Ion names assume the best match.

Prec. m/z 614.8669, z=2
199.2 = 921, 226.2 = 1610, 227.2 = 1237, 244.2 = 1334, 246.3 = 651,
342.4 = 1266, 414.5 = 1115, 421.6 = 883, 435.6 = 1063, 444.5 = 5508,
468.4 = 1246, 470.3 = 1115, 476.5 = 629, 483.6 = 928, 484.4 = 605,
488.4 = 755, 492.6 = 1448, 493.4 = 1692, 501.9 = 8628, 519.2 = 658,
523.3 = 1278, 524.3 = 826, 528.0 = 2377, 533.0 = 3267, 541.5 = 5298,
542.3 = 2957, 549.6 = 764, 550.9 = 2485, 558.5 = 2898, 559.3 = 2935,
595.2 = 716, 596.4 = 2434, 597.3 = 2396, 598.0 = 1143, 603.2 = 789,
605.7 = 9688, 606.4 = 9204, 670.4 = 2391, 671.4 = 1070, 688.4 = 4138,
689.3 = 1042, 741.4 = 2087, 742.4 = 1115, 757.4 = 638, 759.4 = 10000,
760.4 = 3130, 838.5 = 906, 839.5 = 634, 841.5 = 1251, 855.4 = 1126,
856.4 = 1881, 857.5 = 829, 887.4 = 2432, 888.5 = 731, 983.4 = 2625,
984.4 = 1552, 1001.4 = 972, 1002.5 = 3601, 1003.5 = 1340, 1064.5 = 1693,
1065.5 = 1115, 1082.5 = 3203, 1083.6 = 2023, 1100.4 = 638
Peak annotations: 199.2 a2; 246.3 y2; 444.5 y8(2+); 470.3 b4; 488.4 y4; 501.9 y9(2+); 523.3 b5-H2O; 542.3 y5-NH3 or b10(2+); 558.5 y10(2+); 559.3 y5; 605.7 p-H2O(2+); 670.4 b6; 671.4 b6 isotope; 688.4 y6; 689.3 y6 isotope; 741.4 b7; 742.4 b7 isotope; 759.4 y7; 760.4 y7 isotope; 838.5 b8-NH3; 855.4 b8; 887.4 y8; 888.5 y8 isotope; 983.4 b9; 984.4 b9 isotope; 1002.5 y9; 1003.5 y9 isotope; 1064.5 b10-H2O; 1065.5 b10-H2O isotope; 1082.5 b10; 1083.6 b10 isotope
Best match: LLDKAEANKVK (secure, 99%)
Modifications: none
Monoisotopic mass: 1227.7187 Da
Error: +0.5 ppm
Backbone bonds with an ion: 10 of 10
Protein's organism: Bemisia tabaci
Order not shown by the fragments: none

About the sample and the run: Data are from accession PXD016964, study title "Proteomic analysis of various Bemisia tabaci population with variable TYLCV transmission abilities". The analysed material came from Bemisia tabaci. Recorded for this sample: material: whole adult insects; medium: cotton seedlings. The peptides come from proteins digested with trypsin. Mass spectrometer: LTQ Orbitrap Velos. Fragment m/z values are accurate only to about 0.5.